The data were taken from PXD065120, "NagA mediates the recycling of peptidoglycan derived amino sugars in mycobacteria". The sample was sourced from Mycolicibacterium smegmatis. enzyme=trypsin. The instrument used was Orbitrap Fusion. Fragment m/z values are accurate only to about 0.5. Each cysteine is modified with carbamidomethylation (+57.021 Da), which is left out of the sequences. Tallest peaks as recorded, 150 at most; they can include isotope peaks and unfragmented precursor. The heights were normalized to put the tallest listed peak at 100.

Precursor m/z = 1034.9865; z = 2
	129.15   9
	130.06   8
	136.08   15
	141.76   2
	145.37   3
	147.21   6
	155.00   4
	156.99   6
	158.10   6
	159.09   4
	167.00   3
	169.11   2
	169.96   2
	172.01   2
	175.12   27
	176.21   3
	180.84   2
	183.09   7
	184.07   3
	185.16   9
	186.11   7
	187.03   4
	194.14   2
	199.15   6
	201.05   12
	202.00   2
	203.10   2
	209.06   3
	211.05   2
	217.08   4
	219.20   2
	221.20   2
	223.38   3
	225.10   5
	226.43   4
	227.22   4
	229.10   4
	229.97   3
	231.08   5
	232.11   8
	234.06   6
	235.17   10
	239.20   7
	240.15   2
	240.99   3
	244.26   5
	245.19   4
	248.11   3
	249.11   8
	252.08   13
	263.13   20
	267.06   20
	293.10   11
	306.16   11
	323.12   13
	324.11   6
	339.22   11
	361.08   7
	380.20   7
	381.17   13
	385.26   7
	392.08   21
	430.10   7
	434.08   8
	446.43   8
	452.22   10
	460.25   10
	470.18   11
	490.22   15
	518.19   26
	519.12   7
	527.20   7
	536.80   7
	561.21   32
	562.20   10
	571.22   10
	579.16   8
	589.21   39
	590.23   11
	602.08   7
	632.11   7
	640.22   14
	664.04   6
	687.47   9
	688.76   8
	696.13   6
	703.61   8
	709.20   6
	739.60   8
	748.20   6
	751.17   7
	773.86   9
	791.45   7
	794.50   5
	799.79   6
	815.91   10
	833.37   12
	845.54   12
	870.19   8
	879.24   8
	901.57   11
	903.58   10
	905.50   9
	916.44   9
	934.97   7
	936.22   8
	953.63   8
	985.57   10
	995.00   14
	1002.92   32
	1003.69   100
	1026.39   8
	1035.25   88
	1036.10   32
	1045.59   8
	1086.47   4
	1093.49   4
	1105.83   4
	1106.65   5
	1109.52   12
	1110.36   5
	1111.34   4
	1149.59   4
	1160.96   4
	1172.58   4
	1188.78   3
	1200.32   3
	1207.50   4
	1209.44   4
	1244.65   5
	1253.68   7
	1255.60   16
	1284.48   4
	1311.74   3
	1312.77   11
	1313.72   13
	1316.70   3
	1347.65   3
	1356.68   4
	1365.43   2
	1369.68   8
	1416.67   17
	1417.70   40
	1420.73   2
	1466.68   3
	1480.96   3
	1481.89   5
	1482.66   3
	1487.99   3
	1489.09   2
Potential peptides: {"HEGGHAPFSLAWM[Oxidation]TAVGER": 0.99}
Modified residues: oxidation on M13 | Formula: C91H133N27O27S | Precursor mass error: -0.0 ppm | Bond coverage: 9 of 18 | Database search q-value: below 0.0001 | Protein: F420-dependent glucose-6-phosphate dehydrogenase (fgd, A0QQJ4) | Residues: 46-64 | Protein's organism: Mycolicibacterium smegmatis | Neutral mass: 2067.958 Da | Order not shown by the fragments: H1-E2, P7-F8, L10-A15, G17-E18
Assignments:
158.10,y1-NH3
175.12,y1
249.11,b2-H2O
267.06,b2
306.16,b3-H2O
361.08,y3
381.17,b4
460.25,y4
490.22,a5
518.19,b5
519.12,b5 isotope
561.21,a6
571.22,b6-H2O
589.21,b6
590.23,b6 isotope
833.37,b8
1086.47,b11-H2O
1149.59,y10